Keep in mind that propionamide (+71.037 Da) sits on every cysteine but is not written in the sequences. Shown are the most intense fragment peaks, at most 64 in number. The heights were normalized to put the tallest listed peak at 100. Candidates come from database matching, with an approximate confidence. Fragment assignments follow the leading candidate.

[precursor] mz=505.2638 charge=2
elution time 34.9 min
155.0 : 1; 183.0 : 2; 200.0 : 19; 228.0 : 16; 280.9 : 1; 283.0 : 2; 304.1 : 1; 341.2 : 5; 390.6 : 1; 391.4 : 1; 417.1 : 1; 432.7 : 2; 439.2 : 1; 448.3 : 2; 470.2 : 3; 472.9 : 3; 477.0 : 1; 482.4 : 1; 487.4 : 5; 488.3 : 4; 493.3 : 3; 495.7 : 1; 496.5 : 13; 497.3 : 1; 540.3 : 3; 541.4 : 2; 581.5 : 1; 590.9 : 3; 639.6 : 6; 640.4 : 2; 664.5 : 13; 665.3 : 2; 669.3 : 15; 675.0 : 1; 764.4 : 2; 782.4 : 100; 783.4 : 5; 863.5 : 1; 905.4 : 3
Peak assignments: {"439.2": "y3", "540.3": "y4", "669.3": "y5", "782.4": "y6", "448.3": "y7^2", "228.0": "b2", "341.2": "b3", "470.2": "b4", "200.0": "a2", "496.5": "precursor-H2O^2", "783.4": "y6 M+1"}
Assignment: NILETYEK, very strong, 99%
PTMs: none; Theoretical neutral mass: 1008.5128 Da; Mass error: +0.3 ppm; Share of listed intensity explained: 73%; Backbone bonds with an ion: 5 of 7; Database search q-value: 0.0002; Stretches of unproven order: Y6-K8

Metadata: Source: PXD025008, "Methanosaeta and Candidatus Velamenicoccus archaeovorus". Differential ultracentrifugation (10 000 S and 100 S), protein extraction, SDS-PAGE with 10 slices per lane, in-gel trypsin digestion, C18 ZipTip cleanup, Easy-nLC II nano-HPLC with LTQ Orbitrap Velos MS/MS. Sample conditions: run type: fraction series; organism: Methanosaeta and Candidatus Velamenicoccus archaeovorus (enrichment culture); material: cells; medium: methanogenic medium with limonene as carbon source; extract: 10 000 S pellet (10kS cells); fraction: gel slice 02. Protease: trypsin. The spectra come from LTQ Orbitrap Velos, and fragmentation was by CID. Fragment tolerance: 0.5 m/z.